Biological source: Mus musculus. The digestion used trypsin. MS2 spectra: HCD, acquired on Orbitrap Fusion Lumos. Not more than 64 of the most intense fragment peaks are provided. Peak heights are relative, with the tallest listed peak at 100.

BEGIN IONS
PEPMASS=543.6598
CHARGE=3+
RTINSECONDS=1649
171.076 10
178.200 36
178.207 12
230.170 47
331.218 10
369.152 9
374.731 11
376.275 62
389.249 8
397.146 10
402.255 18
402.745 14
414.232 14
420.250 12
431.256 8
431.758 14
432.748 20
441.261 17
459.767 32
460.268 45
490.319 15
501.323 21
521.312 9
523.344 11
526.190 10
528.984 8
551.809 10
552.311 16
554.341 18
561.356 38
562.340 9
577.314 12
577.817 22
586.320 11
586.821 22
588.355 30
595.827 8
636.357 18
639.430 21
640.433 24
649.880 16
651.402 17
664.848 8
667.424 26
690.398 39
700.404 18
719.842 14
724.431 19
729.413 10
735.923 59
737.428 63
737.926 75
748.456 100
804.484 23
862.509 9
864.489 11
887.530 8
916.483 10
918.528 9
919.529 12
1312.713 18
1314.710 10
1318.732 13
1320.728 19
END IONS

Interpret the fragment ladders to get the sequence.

The precursor has m/z 543.6598 and charge 3+, which gives a neutral mass of 1627.958 Da.

The y ladder begins at 19.018 (water plus a proton) and is read from the C-terminus:
y1 376.275: +357.257 = K(+229.16)
y2 523.344: +147.069 = F
y(n) 651.402: +128.058 = a gap that may be Q, or A + G (this step gives no order)
y(n) 748.456: +97.054 = P
Delta (MH+ - last y): 880.51 = residues not identified by this step

b ions read from the N-terminal end; the starting point is a proton (1.007):
b1 331.218: +330.211 = T with the terminal +229.16
b2 402.255: +71.037 = A
b3 501.323: +99.068 = V
b4 588.355: +87.032 = S

Between the cleavages of b 588.355 and y 748.456, by the precursor mass: 293.16 = a gap that may be H + R (this step gives no order)

These steps get as far as (tmt)-TAVS[gap 293.16]P[gap 128.058]FK(tmt), leaving the gaps open.

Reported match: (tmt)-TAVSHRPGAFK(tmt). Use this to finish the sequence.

293.16 = HR (calculated 293.160)
128.058 = GA (calculated 128.059)
The peptide's calculated mass is 1627.956 Da.

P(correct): 99%
Peaks accounted for: whole tag at 230.17; b1 at 331.22; y5++ at 374.73; y1 at 376.28; b2 at 402.26; b6-NH3++ at 432.75; b6++ at 441.26; b3 at 501.32; y7++ at 521.31; y2 at 523.34; b4 at 588.36; y10++ at 649.88; y4 at 651.40; y5 at 748.46; b6-NH3 at 864.49; y6-NH3 at 887.53